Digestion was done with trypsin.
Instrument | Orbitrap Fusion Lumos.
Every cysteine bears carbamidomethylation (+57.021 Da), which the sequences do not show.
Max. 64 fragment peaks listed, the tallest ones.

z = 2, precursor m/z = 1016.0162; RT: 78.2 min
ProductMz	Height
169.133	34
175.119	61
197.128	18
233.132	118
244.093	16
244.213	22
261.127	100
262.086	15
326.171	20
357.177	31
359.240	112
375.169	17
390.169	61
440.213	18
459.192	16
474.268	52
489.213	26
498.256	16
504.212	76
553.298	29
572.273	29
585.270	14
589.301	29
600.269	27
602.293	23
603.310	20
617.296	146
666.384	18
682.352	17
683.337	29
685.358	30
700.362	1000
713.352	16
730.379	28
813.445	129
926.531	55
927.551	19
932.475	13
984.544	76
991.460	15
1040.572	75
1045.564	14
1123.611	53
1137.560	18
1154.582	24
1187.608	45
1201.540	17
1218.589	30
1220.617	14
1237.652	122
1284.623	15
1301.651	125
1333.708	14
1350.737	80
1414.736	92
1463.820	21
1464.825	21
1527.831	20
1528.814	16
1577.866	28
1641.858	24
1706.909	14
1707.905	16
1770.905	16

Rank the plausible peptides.
M(+15.99)IENLLNM(+15.99)NLIPEDALR
How sure: 99%

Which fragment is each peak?
y1 175.12
b2-CH4SO 197.13
a2 233.13
internal-EN 244.09
b2 261.13
internal-NM(+15.99) 262.09
b3-CH4SO 326.17
internal-IEN 357.18
y3 359.24
internal-LNM(+15.99) 375.17
b3 390.17
b4-CH4SO 440.21
y4 474.27
internal-LNM(+15.99)N 489.21
b4 504.21
b5-CH4SO 553.30
a5 589.30
b5-NH3 600.27
y5 603.31
b5 617.30
b6-CH4SO 666.38
y6-H2O 682.35
y6-NH3 683.34
y6 700.36
b6-NH3 713.35
b6 730.38
y7 813.45
y8 926.53
b8 991.46
y9 1040.57
y10-CH4SO 1123.61
b10-CH4SO 1154.58
y10 1187.61
b10 1218.59
y11-CH4SO 1237.65
y11-NH3 1284.62
y11 1301.65
y12-CH4SO 1350.74
y12 1414.74
y13-CH4SO 1463.82
y13-CH4SO isotope 1464.83
y13 1527.83
y14-CH4SO 1577.87
y14 1641.86
y15-CH4SO 1706.91
y15-CH4SO isotope 1707.91
y15 1770.91

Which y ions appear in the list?
y1, y3, y4, y5, y6, y7, y8, y9, y10, y11, y12, y13, y14 and y15.

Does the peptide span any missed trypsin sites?
None present.

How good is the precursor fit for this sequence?
Theory gives m/z 1016.0161; the error is then +0.1 ppm.

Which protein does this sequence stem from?
Serine/threonine-protein phosphatase (EHI_011950, C4LTI9), residues 12 to 28.